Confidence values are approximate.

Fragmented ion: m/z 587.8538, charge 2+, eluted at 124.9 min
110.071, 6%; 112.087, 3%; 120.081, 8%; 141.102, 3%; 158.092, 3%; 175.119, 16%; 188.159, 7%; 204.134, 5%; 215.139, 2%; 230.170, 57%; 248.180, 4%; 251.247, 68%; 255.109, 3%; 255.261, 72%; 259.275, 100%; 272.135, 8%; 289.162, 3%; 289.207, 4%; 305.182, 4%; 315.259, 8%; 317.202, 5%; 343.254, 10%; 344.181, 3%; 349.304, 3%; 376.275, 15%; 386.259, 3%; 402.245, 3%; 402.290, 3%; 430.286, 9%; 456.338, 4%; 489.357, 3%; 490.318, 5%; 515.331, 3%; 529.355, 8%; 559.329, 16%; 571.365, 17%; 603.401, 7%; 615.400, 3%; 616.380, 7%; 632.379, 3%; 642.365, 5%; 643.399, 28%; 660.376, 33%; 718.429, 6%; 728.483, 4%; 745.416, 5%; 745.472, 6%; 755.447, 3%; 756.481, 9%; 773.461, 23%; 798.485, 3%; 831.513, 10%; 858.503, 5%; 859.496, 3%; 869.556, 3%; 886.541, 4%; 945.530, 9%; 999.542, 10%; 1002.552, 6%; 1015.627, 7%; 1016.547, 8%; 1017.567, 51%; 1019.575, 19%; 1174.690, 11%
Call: [+229.1629]-SLETLLNR
Probability correct: 0.99
Molecular formula: C48[13C]4H92N13[15N]O16
Monoisotopic mass: 1173.6920 Da
Intensity explained: 30%
Source protein: ADP-ribosylation factor-binding protein GGA (MGAL_10B002158, A0A8B6GKH9)
Position in protein: 7-14
Precursor neutral mass: 1173.693 Da
Order not shown by the fragments: none
Ions assigned: 230.170 (tag ion); 660.376 (b4); 773.461 (b5); 559.329 (b3); 175.119 (y1); 1174.690 (precursor); 430.286 (b2); 272.135 (y2-NH3); 616.380 (y5); 745.416 (y6); 858.503 (y7); 642.365 (b4-H2O); 317.202 (b1); 289.207 (a1); 886.541 (b6); 402.290 (a2); 158.092 (y1-NH3); 112.087 (Imm-R-NH3); 289.162 (y2); 402.245 (y3); 755.447 (b5-H2O); 515.331 (y4); 632.379 (a4); 344.181 (int(LET))

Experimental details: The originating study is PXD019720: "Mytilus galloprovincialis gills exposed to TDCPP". Organism of origin: Mytilus galloprovincialis. Sample conditions: run type: fraction series; material: gills; mixed conditions: control, solvent control (acetone) and TDCPP 10 µg/L at 7 and 28 days; extract: high pH reversed-phase peptide fraction; fraction: fraction 6. Digest: trypsin. The instrument used was LTQ Orbitrap Elite.